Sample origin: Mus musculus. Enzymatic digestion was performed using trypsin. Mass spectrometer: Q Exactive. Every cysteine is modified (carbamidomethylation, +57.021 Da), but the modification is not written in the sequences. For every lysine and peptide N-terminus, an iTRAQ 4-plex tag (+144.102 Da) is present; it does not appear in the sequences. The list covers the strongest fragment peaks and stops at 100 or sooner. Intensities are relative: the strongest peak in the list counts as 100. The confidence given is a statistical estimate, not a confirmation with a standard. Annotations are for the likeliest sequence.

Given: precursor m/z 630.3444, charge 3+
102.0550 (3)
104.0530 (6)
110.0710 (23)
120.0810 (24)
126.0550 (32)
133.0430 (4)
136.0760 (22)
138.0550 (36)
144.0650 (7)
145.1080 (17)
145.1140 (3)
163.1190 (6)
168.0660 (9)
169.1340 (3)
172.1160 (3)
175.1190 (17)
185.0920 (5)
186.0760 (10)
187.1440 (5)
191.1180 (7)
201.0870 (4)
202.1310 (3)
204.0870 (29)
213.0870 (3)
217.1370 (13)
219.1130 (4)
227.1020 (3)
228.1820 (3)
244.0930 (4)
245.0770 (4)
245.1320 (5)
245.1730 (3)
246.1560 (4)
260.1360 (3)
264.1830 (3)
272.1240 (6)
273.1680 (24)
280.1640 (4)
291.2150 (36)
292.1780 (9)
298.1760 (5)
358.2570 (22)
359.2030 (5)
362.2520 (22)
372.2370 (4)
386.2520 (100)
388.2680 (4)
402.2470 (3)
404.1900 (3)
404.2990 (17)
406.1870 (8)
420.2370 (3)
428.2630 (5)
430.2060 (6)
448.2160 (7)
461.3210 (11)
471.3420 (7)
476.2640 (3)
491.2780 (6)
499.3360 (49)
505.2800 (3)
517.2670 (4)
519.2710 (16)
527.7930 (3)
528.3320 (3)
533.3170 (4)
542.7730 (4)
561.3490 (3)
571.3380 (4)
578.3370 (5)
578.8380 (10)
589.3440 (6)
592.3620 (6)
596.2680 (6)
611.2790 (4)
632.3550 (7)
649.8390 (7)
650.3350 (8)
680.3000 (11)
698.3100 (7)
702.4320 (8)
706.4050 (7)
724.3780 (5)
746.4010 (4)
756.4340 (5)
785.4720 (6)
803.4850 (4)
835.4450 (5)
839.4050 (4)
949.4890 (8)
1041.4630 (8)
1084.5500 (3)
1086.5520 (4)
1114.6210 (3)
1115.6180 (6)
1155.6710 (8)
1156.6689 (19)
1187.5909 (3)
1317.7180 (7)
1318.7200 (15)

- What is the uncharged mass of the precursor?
  Applying (m/z − 1.00728) × 3 yields 1888.011 Da.

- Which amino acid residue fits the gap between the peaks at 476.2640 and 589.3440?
  Gap 113.0800: leucine or isoleucine (L/I), residue mass 113.0841.

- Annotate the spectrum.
  y1+	291.22
immonium F	120.08
immonium H	110.07
y2+	362.25
tag ion	145.11
y3+	461.32
b1+	292.18
b5+	702.43
y7+	949.49
y5+	706.41
immonium M	104.05
b4+	589.34
b6-H2O+	785.47
y4+	592.36
y6+	835.45
internal PSL	298.18
y8+	1086.55
internal PSL-H2O	280.16
b4-H2O+	571.34
b6+	803.49
a1+	264.18
b3+	476.26
immonium E	102.06
b8++	527.79
y9+	1187.59
a4+	561.35

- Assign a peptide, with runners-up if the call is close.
  #1 FPSLLTHNENMVAK | 99%

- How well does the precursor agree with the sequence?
  m/z (calc) = 630.3446; error = -0.4 ppm.

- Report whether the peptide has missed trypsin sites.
  None.

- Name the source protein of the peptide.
  Large ribosomal subunit protein uL1 (Rpl10a, P53026), residues 134 to 147.

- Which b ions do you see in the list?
  b1, b3, b4, b5, b6 and b8.